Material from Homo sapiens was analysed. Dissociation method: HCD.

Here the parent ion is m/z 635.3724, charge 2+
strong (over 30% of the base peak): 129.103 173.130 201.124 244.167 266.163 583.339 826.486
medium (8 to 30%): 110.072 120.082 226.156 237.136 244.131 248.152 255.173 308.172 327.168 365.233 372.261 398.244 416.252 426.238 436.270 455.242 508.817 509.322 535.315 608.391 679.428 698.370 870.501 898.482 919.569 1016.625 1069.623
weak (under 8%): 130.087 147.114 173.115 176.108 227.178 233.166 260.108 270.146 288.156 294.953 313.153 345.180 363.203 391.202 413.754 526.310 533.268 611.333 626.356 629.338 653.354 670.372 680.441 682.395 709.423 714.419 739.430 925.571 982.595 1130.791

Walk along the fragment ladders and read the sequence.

Given a precursor m/z of 635.3724 and a charge of 2+, the neutral mass equals 1268.730 Da.

y series from the C-terminal end, starting value H2O + H+ (19.018):
y1 147.114: +128.096 = K
y2 244.167: +97.053 = P
y3 372.261: +128.094 = K
y4 509.322: +137.061 = H
y5 608.391: +99.069 = V
y6 679.428: +71.037 = A
y8 925.571: +246.143 = a gap, perhaps F + V
y9 982.595: +57.024 = G
y10 1069.623: +87.028 = S
The gap from the last y ion to the whole peptide (MH+) is 200.11, which corresponds to a gap, perhaps L/I + S, or T + V

b series, N-terminal end first, starting from the mass of a proton (1.007):
b2 201.124: +200.117 = a gap, perhaps L/I + S, or T + V
b3 288.156: +87.032 = S
b4 345.180: +57.024 = G
b ion 898.482: +553.302 = residues not identified by this step
Spacing between the final b ion and MH+ minus water: 353.24 = residues not identified by this step

So far the sequence reads (200.117 Da)SG(246.143 Da)AVHKPK, with masses in place of the unread parts.

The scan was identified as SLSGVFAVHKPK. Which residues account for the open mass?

SL weighs 200.116, for the gap of 200.117.
VF weighs 246.137, for the gap of 246.143.
Total: 1268.724 Da calculated, 1268.730 Da from the precursor.

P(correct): 99%
Interpreted peaks:
mz,ion
110.072,immonium H
120.082,immonium F
129.103,y1-H2O
130.087,y1-NH3
147.114,y1
173.130,a2
201.124,b2
226.156,y2-H2O
237.136,int(VH)
244.131,int(SGV)
244.167,y2
266.163,int(HK)
270.146,b3-H2O
288.156,b3
308.172,int(AVH)
327.168,b4-H2O
345.180,b4
365.233,int(VHK)
372.261,y3
391.202,int(SGVF)
413.754,y7++
426.238,b5-H2O
436.270,int(AVHK)
455.242,int(FAVH)
509.322,y4
526.310,y10-H2O++
535.315,y10++
583.339,y11-NH3++
608.391,y5
679.428,y6
898.482,b9
925.571,y8
982.595,y9
1069.623,y10